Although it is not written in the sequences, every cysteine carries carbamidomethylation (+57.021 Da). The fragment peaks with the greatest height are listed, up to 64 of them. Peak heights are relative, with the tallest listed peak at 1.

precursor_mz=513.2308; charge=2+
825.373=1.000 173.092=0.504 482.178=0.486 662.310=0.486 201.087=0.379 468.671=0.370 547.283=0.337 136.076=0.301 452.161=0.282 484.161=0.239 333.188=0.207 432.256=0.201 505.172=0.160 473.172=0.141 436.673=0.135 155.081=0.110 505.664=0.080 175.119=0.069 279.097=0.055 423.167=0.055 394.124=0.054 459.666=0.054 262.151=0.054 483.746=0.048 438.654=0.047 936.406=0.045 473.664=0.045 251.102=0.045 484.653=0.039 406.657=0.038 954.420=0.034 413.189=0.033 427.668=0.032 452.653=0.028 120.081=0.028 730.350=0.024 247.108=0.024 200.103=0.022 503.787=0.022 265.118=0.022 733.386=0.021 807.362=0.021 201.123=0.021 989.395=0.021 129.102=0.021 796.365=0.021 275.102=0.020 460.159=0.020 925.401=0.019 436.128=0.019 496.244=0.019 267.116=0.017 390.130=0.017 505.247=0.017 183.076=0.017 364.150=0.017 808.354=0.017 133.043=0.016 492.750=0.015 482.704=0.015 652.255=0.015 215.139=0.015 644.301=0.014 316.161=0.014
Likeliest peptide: AQ[Deamidated]YDDVASR
Match confidence: 99%
Lower-ranked matches: none
Calculated monoisotopic mass: 1024.4462 Da; Precursor error: +0.9 ppm; Intensity explained: 58%; Bond coverage: 8 of 8; Order not fixed by the main ion series: none
Matched peaks: 136.08 = Y immonium | 173.09 = a2 | 175.12 = y1 | 183.08 = b2-H2O | 201.09 = b2 | 251.10 = internal YD-CO | 262.15 = y2 | 279.10 = internal YD | 316.16 = y3-NH3 | 333.19 = y3 | 364.15 = b3 | 394.12 = internal YDD | 413.19 = y7^2 | 432.26 = y4 | 547.28 = y5 | 644.30 = y6-H2O | 662.31 = y6 | 807.36 = y7-H2O | 808.35 = y7-NH3 | 825.37 = y7 | 936.41 = y8-H2O | 954.42 = y8

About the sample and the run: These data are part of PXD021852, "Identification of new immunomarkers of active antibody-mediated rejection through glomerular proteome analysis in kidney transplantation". Taxonomy: Homo sapiens. Glomeruli were laser-microdissected from formalin-fixed kidney allograft biopsies to characterise the glomerular proteome of active and chronic active antibody-mediated rejection compared with stable graft controls. Each biopsy was analysed in duplicate by label-free proteomics. Conditions of this sample: material: laser-microdissected glomeruli from FFPE kidney allograft biopsy. Peptides were produced with trypsin as the protease. Instrument for these spectra: Orbitrap Fusion Lumos.